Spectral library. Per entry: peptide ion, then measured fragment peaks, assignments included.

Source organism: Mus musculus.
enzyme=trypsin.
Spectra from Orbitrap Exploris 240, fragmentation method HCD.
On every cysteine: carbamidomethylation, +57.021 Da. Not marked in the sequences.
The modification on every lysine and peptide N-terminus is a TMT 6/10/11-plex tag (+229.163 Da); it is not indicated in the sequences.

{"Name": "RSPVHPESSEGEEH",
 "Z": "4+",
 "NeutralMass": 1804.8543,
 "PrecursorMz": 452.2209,
 "mz_array": [110.071, 112.087, 116.070, 136.076, 156.077, 175.119, 199.107, 210.025, 212.021, 221.103, 227.102, 230.169, 244.157, 248.114, 249.098, 252.671, 267.109, 268.958, 269.956, 271.953, 273.954, 285.119, 314.134, 321.219, 335.216, 335.533, 365.696, 376.275, 381.750, 389.748, 400.727, 402.218, 403.745, 422.247, 443.258, 447.529, 461.253, 471.183, 475.349, 477.283, 480.971, 482.623, 482.962, 487.308, 502.795, 504.335, 516.794, 523.298, 539.277, 550.001, 569.269, 582.212, 593.329, 603.824, 609.364, 638.412, 641.430, 669.425, 685.296, 688.418, 696.856, 729.410, 766.317, 774.290],
 "intensity_array": [10000, 766, 498, 1544, 3914, 4675, 1534, 7671, 1749, 785, 1056, 2189, 1198, 480, 905, 483, 1158, 525, 718, 876, 1047, 1078, 537, 1857, 945, 1056, 525, 3416, 779, 4373, 828, 571, 6035, 583, 3196, 751, 650, 678, 585, 797, 598, 471, 664, 1255, 764, 928, 759, 832, 1084, 623, 534, 604, 731, 484, 903, 869, 660, 1299, 611, 987, 741, 692, 815, 612],
 "assignment": ["immonium H", "immonium R-NH3", "", "", "y1", "", "", "", "", "", "", "tag ion", "", "", "", "", "y2-H2O", "", "", "", "", "y2", "internal-PES", "", "b4++", "", "", "", "", "", "", "", "b5++", "", "", "", "", "y4", "", "", "", "", "", "", "", "", "b7++", "", "", "", "", "y5-H2O", "", "b9++", "", "", "a4", "b4", "", "", "b11++", "", "", "y7"]}
Confidence in the match: 0.99

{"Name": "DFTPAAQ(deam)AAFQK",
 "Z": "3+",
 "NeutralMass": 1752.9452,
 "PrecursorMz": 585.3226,
 "mz_array": [110.071, 120.081, 136.075, 165.102, 169.097, 173.092, 191.118, 201.087, 212.103, 230.170, 240.134, 243.665, 272.124, 276.134, 331.689, 336.681, 345.197, 345.687, 359.212, 369.176, 376.275, 381.205, 393.233, 416.724, 464.270, 472.295, 481.245, 487.307, 489.361, 492.265, 504.334, 537.341, 537.844, 549.286, 565.317, 575.303, 593.313, 616.365, 634.376, 644.908, 651.402, 678.404, 679.927, 680.429, 699.497, 722.440, 733.408, 761.403, 761.959, 793.478, 797.478, 797.978, 798.477, 798.980, 800.015, 800.519, 804.445, 832.440, 961.482, 1032.521, 1073.676, 1074.679, 1439.821, 1442.846],
 "intensity_array": [811, 5978, 639, 587, 740, 875, 1068, 2433, 603, 6365, 850, 706, 814, 603, 580, 1514, 907, 2165, 789, 1074, 8096, 2767, 646, 2318, 874, 745, 1012, 2909, 765, 1752, 7539, 587, 1189, 581, 938, 2853, 9686, 583, 583, 809, 6839, 685, 637, 1140, 1008, 2991, 1234, 10000, 939, 1362, 1778, 2507, 3082, 3436, 856, 1012, 870, 6047, 3130, 912, 1309, 1972, 737, 638],
 "assignment": ["", "immonium F", "", "", "internal-PA", "internal-AQ(deam)-CO", "", "internal-AQ(deam)", "", "tag ion", "internal-PAA", "", "internal-AAQ(deam)", "internal-FQ", "", "", "b1", "", "", "internal-PAAQ(deam)", "y1", "", "", "", "a2", "", "", "y2-NH3", "", "b2", "y2", "", "", "", "a3", "b3-H2O", "b3", "", "y3-NH3", "", "y3", "", "", "", "", "y4", "a5", "b5", "", "y5", "", "", "", "", "", "", "a6", "b6", "b7", "b8", "", "", "", ""]}
Confidence in the match: 0.99